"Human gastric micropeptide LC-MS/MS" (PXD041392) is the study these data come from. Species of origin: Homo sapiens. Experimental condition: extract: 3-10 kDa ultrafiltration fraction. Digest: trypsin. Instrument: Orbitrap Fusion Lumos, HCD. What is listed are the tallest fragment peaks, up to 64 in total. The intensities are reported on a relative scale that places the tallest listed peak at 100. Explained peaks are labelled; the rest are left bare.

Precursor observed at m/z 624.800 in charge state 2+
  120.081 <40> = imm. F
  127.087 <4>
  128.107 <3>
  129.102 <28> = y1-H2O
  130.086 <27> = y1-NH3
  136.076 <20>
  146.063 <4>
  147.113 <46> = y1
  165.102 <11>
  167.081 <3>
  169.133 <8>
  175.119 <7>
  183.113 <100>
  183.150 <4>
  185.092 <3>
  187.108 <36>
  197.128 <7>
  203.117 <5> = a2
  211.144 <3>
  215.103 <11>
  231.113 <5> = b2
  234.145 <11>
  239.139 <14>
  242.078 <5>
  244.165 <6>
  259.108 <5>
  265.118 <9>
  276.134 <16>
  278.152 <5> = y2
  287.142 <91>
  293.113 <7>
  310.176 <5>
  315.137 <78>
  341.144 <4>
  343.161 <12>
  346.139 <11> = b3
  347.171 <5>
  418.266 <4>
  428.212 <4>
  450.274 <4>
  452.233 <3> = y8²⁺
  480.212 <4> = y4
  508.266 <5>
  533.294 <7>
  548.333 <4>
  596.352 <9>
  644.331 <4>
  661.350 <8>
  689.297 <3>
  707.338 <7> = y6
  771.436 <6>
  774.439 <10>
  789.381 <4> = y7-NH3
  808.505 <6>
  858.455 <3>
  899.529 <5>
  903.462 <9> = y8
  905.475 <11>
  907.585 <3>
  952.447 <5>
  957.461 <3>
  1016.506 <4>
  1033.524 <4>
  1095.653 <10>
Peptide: (+26.02)-FGDPVVQSDMK
ID confidence: 80%
Alternatives: none in contention